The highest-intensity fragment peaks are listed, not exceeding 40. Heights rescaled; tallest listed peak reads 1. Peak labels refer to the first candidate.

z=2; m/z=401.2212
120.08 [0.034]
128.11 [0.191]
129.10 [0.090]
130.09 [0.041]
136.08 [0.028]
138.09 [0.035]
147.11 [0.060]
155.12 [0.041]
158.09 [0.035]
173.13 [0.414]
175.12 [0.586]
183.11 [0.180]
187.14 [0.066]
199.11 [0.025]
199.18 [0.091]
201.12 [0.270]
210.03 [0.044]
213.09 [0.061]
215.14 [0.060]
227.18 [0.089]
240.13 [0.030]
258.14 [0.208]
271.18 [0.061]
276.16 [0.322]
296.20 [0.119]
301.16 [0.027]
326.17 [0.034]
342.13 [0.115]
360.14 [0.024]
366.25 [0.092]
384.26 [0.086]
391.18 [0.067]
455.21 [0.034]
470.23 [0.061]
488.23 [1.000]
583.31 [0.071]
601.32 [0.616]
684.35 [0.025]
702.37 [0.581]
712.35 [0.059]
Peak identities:
- 147.11: y1
- 276.16: y2
- 391.18: y3
- 488.23: y4
- 601.32: y5
- 301.16: y5(2+)
- 702.37: y6
- 201.12: b2
- 129.10: y1-18
- 130.09: y1-17
- 258.14: y2-18
- 470.23: y4-18
- 583.31: y5-18
- 684.35: y6-18
- 183.11: b2-18
- 296.20: b3-18
- 173.13: a2
- 187.14: internal TL-28
- 213.09: internal PD
- 215.14: internal TL
- 326.17: internal LPD
- 342.13: internal PDE
- 455.21: internal LPDE
Rank 1: VTLPDEK (confidence 99%)
Calculated mass: 800.4280 Da
Precursor mass error: -0.2 ppm
Explained intensity: 74%
Cleavages seen: 6 of 6
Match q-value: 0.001
Protein match: ATP-dependent RNA helicase DDX1 (DDX1, Q92499)
Residues: 590-596
Taxon: Homo sapiens
Residues whose order the peaks leave open: none

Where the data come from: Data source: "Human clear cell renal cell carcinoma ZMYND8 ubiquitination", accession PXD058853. The sample analysed here came from Homo sapiens. Recorded for this sample: strain: HEK293T; material: cell lysate immunoprecipitate; genotype: overexpression of tagged ZMYND8, ubiquitin and SPOP. Cleaved with trypsin. The experiment used LTQ Orbitrap Elite as its mass spectrometer. Where isotope peaks gave a fragment's charge, it was converted to its singly charged m/z.